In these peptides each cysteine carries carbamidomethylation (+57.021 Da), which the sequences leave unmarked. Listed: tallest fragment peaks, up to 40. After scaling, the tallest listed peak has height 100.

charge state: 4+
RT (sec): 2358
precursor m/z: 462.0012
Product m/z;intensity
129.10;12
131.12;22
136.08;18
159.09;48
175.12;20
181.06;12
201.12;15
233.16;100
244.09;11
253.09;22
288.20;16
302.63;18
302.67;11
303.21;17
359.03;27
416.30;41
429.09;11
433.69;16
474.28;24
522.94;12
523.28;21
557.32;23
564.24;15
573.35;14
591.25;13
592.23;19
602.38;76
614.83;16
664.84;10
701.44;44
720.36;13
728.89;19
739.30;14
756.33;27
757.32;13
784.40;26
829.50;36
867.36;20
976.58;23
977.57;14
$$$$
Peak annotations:
* 303.21 = y2
* 416.30 = y3
* 602.38 = y4
* 701.44 = y5
* 829.50 = y6
* 976.58 = y7
* 557.32 = y8 2+
* 614.83 = y9 2+
* 728.89 = y11 2+
* 129.10 = y1-H2O
* 784.40 = y12-NH3 2+
* 233.16 = a2
* 244.09 = QD internal
* 253.09 = DH internal
* 159.09 = imm. W
Candidates, best first:
* FLQDLDHFQVWLRK (prob. 0.99)
Modifications: none
Theoretical neutral mass: 1843.9733 Da
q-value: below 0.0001
Order taken from the database: F1-Q3, D4-L5, R13-K14

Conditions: The sample derives from Echinococcus multilocularis. Sample details: material: metacestode vesicle tissue; method: nanoLC C18, Q Exactive, data-dependent label-free. The protein sample was treated with trypsin for digestion. MS2 fragmentation method: HCD.